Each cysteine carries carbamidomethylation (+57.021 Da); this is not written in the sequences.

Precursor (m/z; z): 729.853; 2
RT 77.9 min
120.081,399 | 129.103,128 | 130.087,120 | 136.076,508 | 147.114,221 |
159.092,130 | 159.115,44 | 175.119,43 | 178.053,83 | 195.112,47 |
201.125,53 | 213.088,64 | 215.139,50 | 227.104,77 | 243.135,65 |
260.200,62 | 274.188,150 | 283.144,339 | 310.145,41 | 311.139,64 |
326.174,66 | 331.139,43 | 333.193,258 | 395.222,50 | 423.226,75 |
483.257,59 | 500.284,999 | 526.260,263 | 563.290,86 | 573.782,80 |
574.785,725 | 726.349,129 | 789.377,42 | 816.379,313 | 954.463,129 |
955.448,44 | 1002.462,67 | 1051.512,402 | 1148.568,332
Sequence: FYPPDIYTEWK [very high]
Modifications: none; Explained intensity: 65%; Cleavages seen: 7 of 10; Neutral mass: 1457.691 Da; Residues whose order the peaks leave open: F1-Y2, D5-I6, T8-E9
Assigned peaks: [(147.114, "y1"), (333.193, "y2"), (563.290, "y4"), (726.349, "y5"), (954.463, "y7"), (1051.512, "y8"), (526.260, "y8 2+"), (1148.568, "y9"), (574.785, "y9 2+"), (311.139, "b2"), (129.103, "y1-H2O"), (130.087, "y1-NH3"), (283.144, "a2"), (195.112, "int(PP)"), (213.088, "int(PD)"), (326.174, "int(PDI)"), (423.226, "int(PPDI)"), (120.081, "immonium F"), (136.076, "immonium Y"), (159.092, "immonium W")]

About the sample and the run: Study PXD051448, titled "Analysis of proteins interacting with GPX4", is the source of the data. The sample was sourced from Homo sapiens. Recorded for this sample: strain: A375; material: cell lysate; genotype: empty vector; extract: anti-Flag immunoprecipitation. enzyme=trypsin. Instrument used: LTQ Orbitrap. Fragmentation used: HCD.